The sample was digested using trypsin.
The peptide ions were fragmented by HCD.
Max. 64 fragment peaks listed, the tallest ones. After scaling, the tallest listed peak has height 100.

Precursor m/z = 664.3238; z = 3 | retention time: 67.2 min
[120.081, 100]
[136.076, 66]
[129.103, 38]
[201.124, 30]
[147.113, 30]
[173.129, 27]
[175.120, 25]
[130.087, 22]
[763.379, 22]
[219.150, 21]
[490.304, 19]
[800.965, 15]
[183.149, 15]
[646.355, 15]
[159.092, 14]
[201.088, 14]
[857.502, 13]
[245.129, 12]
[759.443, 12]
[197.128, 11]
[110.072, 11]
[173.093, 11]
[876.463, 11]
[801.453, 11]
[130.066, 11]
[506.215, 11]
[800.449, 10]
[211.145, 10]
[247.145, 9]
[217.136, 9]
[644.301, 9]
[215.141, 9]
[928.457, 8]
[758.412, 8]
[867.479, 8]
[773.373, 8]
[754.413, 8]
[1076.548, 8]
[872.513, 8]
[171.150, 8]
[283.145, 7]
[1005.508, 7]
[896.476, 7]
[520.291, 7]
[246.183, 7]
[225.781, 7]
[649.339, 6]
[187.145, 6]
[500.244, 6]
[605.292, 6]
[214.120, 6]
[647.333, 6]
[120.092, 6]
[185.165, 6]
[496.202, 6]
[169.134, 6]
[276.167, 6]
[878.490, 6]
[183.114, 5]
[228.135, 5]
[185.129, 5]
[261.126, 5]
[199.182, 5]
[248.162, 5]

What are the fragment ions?
175.12: y1 +R | 276.17: y2 +T | 520.29: y4 +ML | 649.34: y5 +E | 763.38: y6 +N | 876.46: y7 +L | 1005.51: y8 +E | 1076.55: y9 +A | 247.15: b2 +FV | 605.29: b6 | 219.15: a2 | 120.08: immonium F | 136.08: immonium Y

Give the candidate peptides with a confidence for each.
  FVSDGVFYAELNEMLTR, 0.99

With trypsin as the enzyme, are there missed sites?
No.

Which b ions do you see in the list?
b2 and b6.